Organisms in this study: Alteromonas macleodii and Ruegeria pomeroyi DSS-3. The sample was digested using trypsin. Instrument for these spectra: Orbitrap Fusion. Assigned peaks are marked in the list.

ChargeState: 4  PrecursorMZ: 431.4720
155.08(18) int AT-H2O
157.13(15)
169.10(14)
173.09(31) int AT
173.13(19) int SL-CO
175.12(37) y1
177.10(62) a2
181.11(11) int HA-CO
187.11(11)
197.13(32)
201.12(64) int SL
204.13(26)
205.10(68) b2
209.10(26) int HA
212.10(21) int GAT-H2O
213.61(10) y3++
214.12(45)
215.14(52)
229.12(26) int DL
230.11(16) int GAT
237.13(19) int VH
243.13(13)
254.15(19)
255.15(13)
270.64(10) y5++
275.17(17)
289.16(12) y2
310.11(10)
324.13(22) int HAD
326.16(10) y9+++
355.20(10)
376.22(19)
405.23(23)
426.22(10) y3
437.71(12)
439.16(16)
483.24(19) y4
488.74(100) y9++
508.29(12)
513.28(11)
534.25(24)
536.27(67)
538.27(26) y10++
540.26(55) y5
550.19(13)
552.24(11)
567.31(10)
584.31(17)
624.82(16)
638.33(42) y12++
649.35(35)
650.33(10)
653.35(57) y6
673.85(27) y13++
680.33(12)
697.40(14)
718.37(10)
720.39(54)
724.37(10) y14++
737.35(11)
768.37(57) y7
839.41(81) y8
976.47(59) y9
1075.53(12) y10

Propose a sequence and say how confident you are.
FGATASLVHADLGGHNR - 99%

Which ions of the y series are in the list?
y1, y2, y3, y4, y5, y6, y7, y8, y9, y10, y12, y13 and y14.

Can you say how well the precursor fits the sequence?
Referenced to the computed m/z of 431.4722, the error is -0.5 ppm.